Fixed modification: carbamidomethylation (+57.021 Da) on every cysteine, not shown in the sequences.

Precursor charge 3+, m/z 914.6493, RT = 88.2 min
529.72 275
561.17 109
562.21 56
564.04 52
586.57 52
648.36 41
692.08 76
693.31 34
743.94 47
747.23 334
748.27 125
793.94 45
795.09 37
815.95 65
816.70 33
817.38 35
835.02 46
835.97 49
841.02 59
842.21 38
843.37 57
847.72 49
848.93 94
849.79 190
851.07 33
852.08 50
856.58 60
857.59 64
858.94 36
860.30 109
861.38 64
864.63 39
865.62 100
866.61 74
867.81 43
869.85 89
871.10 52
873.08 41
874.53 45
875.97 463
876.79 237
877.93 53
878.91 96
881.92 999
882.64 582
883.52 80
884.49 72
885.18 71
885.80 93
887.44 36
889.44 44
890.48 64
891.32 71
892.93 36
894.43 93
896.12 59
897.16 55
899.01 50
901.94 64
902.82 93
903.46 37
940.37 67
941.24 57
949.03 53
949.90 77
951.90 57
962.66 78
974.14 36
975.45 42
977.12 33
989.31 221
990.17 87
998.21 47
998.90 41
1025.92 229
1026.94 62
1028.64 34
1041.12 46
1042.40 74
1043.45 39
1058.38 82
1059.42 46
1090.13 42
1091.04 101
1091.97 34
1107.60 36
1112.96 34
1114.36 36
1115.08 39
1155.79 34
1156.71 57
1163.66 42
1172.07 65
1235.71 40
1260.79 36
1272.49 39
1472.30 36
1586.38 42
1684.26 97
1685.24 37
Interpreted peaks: y4 at 561.17, y5 +W at 747.23, y6 +L at 860.30, y8 +PT at 1058.38, y8++ at 529.72, y15++ at 1025.92, b5 at 564.04, b6 +Q at 692.08, b8 +S(ph)D at 974.14, b13 at 1684.26, b16++ +PTL at 998.21, b17++ +W at 1091.04, b18++ +E at 1155.79, y13-H2O++ at 875.97, y17-H3PO4++ at 1114.36, b12-H3PO4 at 1472.30, b13-H3PO4 at 1586.38, b16-H2O++ at 989.31, precursor-H3PO4+++ at 881.92, y5 isotope at 748.27, y6 isotope at 861.38, y8 isotope at 1059.42, b13 isotope at 1685.24
Possible sequences:
* GDEDFQS(ph)DS(ph)DS(ph)FNPTLWEEQR (fairly high)
Chemical formula: C106H151N28O52P3 | Theoretical neutral mass: 2740.9245 Da | Share of listed intensity explained: 42% | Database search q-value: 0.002 | Protein match: Leucine-rich repeat-containing protein 7 (Lrrc7, Q80TE7) | Protein's organism: Mus musculus | Observed mass: 2740.926 Da | Order not shown by the fragments: G1-F5, S7-D8, S9-N13, P14-T15, E19-R21

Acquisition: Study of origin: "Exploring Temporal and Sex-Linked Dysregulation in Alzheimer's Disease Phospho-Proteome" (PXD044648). The specimen is from Mus musculus. Experimental condition: material: hippocampus; time: 9 months of age; extract: TiO2-enriched phosphopeptides. Cleavage enzyme: trypsin. The measurements used LTQ Orbitrap Elite as the mass spectrometer and CID for fragmentation. Fragments were measured at unit resolution, so match them within 0.5 m/z.